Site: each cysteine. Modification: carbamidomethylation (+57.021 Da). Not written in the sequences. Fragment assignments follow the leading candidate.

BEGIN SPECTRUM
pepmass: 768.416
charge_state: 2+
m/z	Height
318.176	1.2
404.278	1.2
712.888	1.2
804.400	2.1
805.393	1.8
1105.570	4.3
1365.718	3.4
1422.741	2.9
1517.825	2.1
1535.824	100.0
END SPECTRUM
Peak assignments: 804.40: y6, 1105.57: y8 +SK(+86.04), 1365.72: y10 +FI, 1422.74: y11 +G, 1535.82: prec
ID: LGFISK(+86.04)HELYSR
Est. probability: 35%
Observed mass: 1534.817 Da

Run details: Sample from Mus musculus. Recorded for this sample: material: kidney. The proteins underwent trypsin digestion. Acquired on timsTOF Pro. Multiply charged fragments may be listed at their singly charged m/z, since the data were charge-deconvoluted.